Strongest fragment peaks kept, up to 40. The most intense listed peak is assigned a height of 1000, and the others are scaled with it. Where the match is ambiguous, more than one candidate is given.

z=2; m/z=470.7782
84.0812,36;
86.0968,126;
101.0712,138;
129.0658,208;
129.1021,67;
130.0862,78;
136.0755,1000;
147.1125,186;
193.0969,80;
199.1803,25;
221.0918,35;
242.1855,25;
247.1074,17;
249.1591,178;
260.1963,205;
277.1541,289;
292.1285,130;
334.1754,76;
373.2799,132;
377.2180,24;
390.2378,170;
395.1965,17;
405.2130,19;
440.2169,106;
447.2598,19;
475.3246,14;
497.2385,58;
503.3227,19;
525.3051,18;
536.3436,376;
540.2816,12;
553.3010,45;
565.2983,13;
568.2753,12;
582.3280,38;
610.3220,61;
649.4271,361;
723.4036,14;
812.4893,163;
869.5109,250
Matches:
1. AGYLYLIK: 0.99
Calculated monoisotopic mass: 939.5430 Da; Share of listed intensity explained: 95%; Bond coverage: 7 of 7; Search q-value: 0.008; Protein: Conserved repeat domain protein (Fjoh_3952, A5FCV7); Protein's organism: Flavobacterium johnsoniae; Precursor neutral mass: 939.542 Da; Residues the ladder does not order: none
Interpreted peaks: [(136.08, "Imm-Y"), (536.34, "y4"), (649.43, "y5"), (277.15, "internal YL"), (869.51, "y7"), (129.07, "b2"), (260.20, "y2"), (147.11, "y1"), (249.16, "internal YL-CO"), (390.24, "internal LYL"), (812.49, "y6"), (101.07, "a2"), (373.28, "y3"), (292.13, "b3"), (86.10, "Imm-L/I"), (440.22, "internal YLY"), (193.10, "internal GY-CO"), (130.09, "y1-NH3"), (334.18, "internal GYL"), (129.10, "y1-H2O"), (497.24, "internal GYLY"), (553.30, "internal YLYL"), (84.08, "Imm-K-NH3"), (221.09, "internal GY"), (242.19, "y2-H2O"), (377.22, "a4"), (503.32, "internal LYLI"), (405.21, "b4"), (540.28, "a5"), (568.28, "b5")]

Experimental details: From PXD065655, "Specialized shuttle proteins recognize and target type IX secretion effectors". Material from Flavobacterium johnsoniae was analysed. The peptides result from digestion with trypsin. Acquisition was done on Q Exactive Plus. Charge deconvolution was applied to those fragments whose charge was readable.